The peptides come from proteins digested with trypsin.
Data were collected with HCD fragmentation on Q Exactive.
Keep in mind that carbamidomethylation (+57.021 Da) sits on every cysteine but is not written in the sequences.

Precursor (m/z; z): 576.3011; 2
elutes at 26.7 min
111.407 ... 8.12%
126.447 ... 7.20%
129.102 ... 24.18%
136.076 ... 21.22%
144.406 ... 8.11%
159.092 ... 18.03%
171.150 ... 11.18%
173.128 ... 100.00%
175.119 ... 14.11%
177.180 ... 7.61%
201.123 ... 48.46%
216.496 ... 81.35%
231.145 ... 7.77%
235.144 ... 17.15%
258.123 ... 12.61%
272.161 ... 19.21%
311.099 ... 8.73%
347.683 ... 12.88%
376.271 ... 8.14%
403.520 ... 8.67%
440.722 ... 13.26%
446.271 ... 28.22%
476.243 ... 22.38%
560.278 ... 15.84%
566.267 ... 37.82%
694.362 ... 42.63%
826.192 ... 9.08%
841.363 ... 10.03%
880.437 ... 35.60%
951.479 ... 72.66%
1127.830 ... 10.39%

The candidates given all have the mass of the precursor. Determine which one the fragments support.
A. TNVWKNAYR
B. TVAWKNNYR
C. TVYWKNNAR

TVAWKNNYR, option B.

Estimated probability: 99%
Fragment ions:
175.119	y1
566.267	y4
694.362	y5
347.683	y5(2+)
880.437	y6
440.722	y6(2+)
951.479	y7
476.243	y7(2+)
201.123	b2
272.161	b3
173.128	a2
258.123	internal AW
136.076	immonium Y
159.092	immonium W